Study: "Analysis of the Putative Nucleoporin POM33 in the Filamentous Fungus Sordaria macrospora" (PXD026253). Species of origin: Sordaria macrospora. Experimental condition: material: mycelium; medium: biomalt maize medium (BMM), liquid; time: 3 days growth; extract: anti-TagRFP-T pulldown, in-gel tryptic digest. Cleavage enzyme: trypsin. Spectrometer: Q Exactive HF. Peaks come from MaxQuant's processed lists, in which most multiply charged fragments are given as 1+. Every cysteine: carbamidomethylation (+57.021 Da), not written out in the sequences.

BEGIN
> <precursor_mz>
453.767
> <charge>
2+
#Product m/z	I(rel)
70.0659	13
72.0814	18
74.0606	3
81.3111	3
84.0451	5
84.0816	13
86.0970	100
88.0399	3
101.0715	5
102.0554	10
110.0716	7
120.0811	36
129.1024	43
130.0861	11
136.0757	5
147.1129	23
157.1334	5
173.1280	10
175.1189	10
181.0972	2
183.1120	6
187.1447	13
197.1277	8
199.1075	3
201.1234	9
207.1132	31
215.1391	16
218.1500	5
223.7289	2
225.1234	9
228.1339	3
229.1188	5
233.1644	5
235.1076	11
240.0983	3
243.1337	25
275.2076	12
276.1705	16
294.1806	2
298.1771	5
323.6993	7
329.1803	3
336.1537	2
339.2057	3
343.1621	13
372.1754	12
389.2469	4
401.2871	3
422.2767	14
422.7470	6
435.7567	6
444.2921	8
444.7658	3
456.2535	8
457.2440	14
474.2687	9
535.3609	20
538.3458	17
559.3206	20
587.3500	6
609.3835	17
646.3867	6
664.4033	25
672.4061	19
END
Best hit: [+27.9949]-TLEIFKK - fair; or T[+27.9949]LEIFKK - speculative
Protein: GB1/RHD3-type G domain-containing protein (SEY1, A0A8S8ZF01); Measured neutral mass: 905.519 Da
Ion assignments, taking the likeliest candidate: 74.0606 immonium T | 84.0451 immonium E-H2O | 84.0816 immonium K-NH3 | 86.0970 immonium L/I | 102.0554 a1 | 120.0811 immonium F | 129.1024 y1-H2O | 130.0861 y1-NH3 | 147.1129 y1 | 215.1391 a2 | 225.1234 b2-H2O | 243.1337 b2 | 275.2076 y2 | 276.1705 internal FK | 323.6993 y5-H2O²⁺ | 372.1754 b3 | 389.2469 y6²⁺ | 422.2767 y3 | 444.7658 parent-H2O²⁺ | 535.3609 y4 | 646.3867 y5-H2O | 664.4033 y5